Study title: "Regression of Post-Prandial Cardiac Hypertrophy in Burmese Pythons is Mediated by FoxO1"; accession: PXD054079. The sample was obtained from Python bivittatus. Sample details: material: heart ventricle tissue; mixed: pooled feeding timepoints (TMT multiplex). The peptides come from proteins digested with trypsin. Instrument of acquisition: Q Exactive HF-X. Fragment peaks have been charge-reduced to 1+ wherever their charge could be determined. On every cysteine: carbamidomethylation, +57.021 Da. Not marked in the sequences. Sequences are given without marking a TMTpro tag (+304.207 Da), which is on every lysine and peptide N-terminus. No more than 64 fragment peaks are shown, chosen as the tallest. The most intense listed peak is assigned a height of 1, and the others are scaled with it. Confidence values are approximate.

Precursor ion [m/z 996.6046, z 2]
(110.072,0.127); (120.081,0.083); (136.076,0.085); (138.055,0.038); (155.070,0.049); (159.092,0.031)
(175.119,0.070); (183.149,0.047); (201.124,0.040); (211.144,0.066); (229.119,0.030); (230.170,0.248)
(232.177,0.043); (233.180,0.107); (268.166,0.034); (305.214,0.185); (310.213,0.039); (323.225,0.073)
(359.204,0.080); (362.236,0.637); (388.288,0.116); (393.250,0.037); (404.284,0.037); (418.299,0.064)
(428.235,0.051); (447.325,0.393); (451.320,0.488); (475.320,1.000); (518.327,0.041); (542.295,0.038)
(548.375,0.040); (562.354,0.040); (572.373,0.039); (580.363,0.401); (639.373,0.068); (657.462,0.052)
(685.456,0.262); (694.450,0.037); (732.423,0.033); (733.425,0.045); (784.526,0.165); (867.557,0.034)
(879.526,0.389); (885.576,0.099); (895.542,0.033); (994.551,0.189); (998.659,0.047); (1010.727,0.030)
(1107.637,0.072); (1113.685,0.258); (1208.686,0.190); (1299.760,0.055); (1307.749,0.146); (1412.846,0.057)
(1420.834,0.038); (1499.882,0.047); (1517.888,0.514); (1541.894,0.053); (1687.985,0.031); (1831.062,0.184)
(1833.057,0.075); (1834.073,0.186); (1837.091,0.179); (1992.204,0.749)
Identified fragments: 451.32 is y1 | 580.36 is y2 | 879.53 is y4 | 994.55 is y5 | 1107.64 is y6 | 1208.69 is y7 | 1307.75 is y8 | 1420.83 is y9 | 1517.89 is y10 | 362.24 is b1 | 475.32 is b2 | 572.37 is b3 | 685.46 is b4 | 784.53 is b5 | 885.58 is b6 | 998.66 is b7 | 1113.69 is b8 | 1299.76 is b9 | 1412.85 is b10 | 1541.89 is b11 | 562.35 is y2-H2O | 1499.88 is y10-H2O | 867.56 is b6-H2O | 447.33 is a2 | 657.46 is a4 | 1992.20 is prec | 183.15 is internal IP-CO | 201.12 is internal VT | 211.14 is internal IP | 229.12 is internal LD | 310.21 is internal PIV | 639.37 is internal PIVTLD | 159.09 is Imm-W | 305.21 is intact tag
Rank 1: GIPIVTLDWLEK
Match confidence: very high, 99%
Modified residues: only the fixed ones; Formula: C82[13C]14H156N16[15N]4O24; Monoisotopic mass: 1991.1952 Da; Error: -0.3 ppm; Matched intensity: 75%; Cleavages seen: 11 of 11; Protein match: Mediator of DNA damage checkpoint protein 1 (MDC1, A0A9F2RB59); Location: 1270-1281; Species: Python bivittatus; Order not shown by the fragments: none